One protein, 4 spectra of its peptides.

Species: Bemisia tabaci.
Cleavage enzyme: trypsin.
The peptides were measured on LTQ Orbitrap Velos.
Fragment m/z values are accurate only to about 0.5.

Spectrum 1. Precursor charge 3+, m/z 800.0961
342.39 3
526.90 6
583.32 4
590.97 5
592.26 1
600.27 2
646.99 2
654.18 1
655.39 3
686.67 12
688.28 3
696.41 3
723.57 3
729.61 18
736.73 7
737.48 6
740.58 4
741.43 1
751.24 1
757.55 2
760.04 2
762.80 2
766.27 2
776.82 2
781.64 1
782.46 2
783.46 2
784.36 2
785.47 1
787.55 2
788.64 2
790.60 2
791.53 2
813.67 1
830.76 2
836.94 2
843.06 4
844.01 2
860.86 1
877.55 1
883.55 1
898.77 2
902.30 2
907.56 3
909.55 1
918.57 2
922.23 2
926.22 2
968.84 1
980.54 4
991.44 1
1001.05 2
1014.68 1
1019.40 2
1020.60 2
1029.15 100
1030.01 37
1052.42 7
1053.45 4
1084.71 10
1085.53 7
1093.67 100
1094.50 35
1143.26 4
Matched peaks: 342.39 -> b3, 526.90 -> y9^2, 590.97 -> y10^2, 655.39 -> y11^2, 686.67 -> y17^3, 696.41 -> b6-H2O, 729.61 -> y18^3, 843.06 -> y14^2, 1029.15 -> y17^2, 1052.42 -> y9, 1053.45 -> y9 M+1, 1084.71 -> y18-H2O^2, 1093.67 -> y18^2, 1143.26 -> y19^2
Candidate: LVEPFQVLYEKPSEFVAQFK
Estimated probability: 0.99

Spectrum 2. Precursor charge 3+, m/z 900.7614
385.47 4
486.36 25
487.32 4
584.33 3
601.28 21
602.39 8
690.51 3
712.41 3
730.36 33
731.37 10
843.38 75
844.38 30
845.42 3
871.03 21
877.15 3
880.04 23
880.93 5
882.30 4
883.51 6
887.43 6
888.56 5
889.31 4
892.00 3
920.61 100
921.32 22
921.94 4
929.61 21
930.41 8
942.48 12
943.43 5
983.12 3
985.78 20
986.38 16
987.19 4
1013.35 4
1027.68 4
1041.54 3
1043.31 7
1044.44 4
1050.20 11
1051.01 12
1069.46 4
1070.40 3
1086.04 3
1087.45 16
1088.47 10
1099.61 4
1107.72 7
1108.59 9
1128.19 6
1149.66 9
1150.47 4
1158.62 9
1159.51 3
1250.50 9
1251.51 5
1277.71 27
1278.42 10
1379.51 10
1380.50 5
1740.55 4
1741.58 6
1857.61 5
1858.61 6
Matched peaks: 486.36 -> y4, 487.32 -> y4 M+1, 584.33 -> y5-NH3, 601.28 -> y5, 602.39 -> y5 M+1, 690.51 -> b12^2, 712.41 -> y6-H2O, 730.36 -> y6, 731.37 -> y6 M+1, 843.38 -> y7, 844.38 -> y7 M+1, 871.03 -> b15-H2O^2, 880.04 -> b15^2, 887.43 -> b8, 920.61 -> b16-H2O^2, 929.61 -> b16^2, 942.48 -> y8, 943.43 -> y8 M+1, 985.78 -> b17^2, 1041.54 -> b18-H2O^2, 1050.20 -> b18^2, 1069.46 -> b10-H2O, 1070.40 -> b10-H2O M+1, 1087.45 -> b10, 1088.47 -> b10 M+1, 1149.66 -> y19-H2O^2, 1158.62 -> y19^2, 1250.50 -> b11, 1251.51 -> b11 M+1, 1277.71 -> b22^2, 1379.51 -> b12, 1380.50 -> b12 M+1, 1857.61 -> b16, 1858.61 -> b16 M+1
Candidate: ITGLPFEESIYEC[Methylthio]ETVIEDPEIK
Estimated probability: 0.99

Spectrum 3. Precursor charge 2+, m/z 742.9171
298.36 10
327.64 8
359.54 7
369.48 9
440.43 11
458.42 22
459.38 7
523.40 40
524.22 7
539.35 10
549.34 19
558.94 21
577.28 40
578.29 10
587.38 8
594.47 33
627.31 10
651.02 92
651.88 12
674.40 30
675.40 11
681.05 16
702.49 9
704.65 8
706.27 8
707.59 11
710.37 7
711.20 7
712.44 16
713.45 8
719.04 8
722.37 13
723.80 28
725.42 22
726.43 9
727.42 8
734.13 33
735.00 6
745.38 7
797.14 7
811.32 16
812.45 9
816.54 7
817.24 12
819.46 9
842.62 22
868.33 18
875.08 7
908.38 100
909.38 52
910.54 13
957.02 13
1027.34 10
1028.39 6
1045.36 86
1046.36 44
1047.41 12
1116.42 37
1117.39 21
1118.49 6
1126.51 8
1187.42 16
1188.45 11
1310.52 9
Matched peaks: 458.42 -> y4, 459.38 -> y4 M+1, 523.40 -> y9^2, 549.34 -> a6, 558.94 -> y10^2, 577.28 -> b6, 578.29 -> b6 M+1, 587.38 -> y5, 594.47 -> y11^2, 651.02 -> y12^2, 674.40 -> y6, 675.40 -> y6 M+1, 707.59 -> y13^2, 722.37 -> b7-H2O, 734.13 -> parent-H2O^2, 745.38 -> y7, 811.32 -> b8, 812.45 -> b8 M+1, 908.38 -> y8, 909.38 -> y8 M+1, 1027.34 -> b10, 1045.36 -> y9, 1046.36 -> y9 M+1, 1116.42 -> y10, 1117.39 -> y10 M+1, 1126.51 -> b11, 1187.42 -> y11, 1188.45 -> y11 M+1, 1310.52 -> b13
Candidate: AILAAHYASEVALR
Estimated probability: 0.99

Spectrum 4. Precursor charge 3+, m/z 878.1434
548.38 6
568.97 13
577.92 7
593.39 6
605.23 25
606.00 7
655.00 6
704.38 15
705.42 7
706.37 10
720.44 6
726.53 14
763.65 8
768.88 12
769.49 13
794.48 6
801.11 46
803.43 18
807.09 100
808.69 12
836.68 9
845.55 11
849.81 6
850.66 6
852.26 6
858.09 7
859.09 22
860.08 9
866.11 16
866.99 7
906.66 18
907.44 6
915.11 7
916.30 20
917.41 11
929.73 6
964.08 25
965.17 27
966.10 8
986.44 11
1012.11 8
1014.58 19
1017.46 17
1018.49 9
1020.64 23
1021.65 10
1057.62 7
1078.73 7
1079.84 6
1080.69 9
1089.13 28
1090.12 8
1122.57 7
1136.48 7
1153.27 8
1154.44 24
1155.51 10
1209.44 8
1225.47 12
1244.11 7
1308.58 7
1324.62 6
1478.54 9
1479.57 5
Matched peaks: 548.38 -> y5, 577.92 -> y11^2, 593.39 -> b6, 605.23 -> y6, 655.00 -> b13^2, 704.38 -> y7 or b14^2, 706.37 -> b7, 726.53 -> y21^3, 801.11 -> y24-H2O^3 or y24-NH3^3, 803.43 -> y8, 807.09 -> y24^3, 808.69 -> b16^2, 859.09 -> b17^2, 906.66 -> y18^2 or b18-H2O^2, 916.30 -> y9, 917.41 -> y9 M+1, 964.08 -> y19^2, 965.17 -> b19^2, 1014.58 -> b20^2, 1017.46 -> y10, 1018.49 -> y10 M+1, 1020.64 -> y20^2, 1078.73 -> b22^2, 1089.13 -> y21^2, 1136.48 -> y11-H2O, 1153.27 -> y23^2, 1154.44 -> y11, 1155.51 -> y11 M+1, 1225.47 -> y12, 1308.58 -> b13, 1324.62 -> y13, 1478.54 -> b15, 1479.57 -> b15 M+1
Candidate: VDLGAHLDGFIAVVAHTIVVGASNEK
Estimated probability: 0.99

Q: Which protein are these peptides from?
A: Peptidase M24 domain-containing protein (BEMITA_LOCUS7304, A0A9P0ADD1).

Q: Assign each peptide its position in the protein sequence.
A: VDLGAHLDGFIAVVAHTIVVGASNEK (106-131), AILAAHYASEVALR (140-153), LVEPFQVLYEKPSEFVAQFK (298-317), ITGLPFEESIYECETVIEDPEIK (330-352).

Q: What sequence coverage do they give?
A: That is 83 of 394 residues, so 21%.